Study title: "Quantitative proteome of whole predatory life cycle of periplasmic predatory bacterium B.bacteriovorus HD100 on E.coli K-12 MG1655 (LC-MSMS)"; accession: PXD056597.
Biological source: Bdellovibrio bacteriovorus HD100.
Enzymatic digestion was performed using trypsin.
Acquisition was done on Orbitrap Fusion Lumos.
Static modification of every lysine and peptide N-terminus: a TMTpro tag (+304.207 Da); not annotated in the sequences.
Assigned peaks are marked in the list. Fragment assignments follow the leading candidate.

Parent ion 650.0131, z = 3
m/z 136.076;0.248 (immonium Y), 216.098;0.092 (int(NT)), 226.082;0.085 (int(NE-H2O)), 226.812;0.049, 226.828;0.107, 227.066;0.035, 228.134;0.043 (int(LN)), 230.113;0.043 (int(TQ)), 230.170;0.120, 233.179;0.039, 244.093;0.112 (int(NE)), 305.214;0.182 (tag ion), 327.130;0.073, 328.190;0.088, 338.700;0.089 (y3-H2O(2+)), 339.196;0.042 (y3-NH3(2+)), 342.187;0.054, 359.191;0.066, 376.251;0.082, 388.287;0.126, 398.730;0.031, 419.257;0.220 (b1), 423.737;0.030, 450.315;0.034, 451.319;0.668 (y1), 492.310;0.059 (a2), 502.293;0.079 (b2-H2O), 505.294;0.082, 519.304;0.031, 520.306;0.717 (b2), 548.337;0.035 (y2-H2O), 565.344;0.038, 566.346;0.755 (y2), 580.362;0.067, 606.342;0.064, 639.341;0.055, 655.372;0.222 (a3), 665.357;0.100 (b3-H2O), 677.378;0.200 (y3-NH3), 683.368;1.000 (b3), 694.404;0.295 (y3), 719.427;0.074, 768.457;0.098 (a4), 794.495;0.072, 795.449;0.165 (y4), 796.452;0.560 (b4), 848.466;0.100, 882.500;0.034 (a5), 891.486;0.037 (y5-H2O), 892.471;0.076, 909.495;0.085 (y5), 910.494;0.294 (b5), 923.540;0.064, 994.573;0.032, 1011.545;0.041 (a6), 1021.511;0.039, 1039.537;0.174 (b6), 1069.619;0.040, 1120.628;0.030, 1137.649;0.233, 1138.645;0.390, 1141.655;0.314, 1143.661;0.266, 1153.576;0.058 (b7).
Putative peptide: NTYLNENTQDK (0.99)
Modifications: only the fixed ones | Calculated monoisotopic mass: 1947.0195 Da | Mass error: -1.0 ppm | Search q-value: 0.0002 | Source protein: Uncharacterized protein (Bd3702, Q6MH56) | Protein positions: 333-343 | Taxon: Bdellovibrio bacteriovorus | Neutral mass: 1947.017 Da | Order taken from the database: none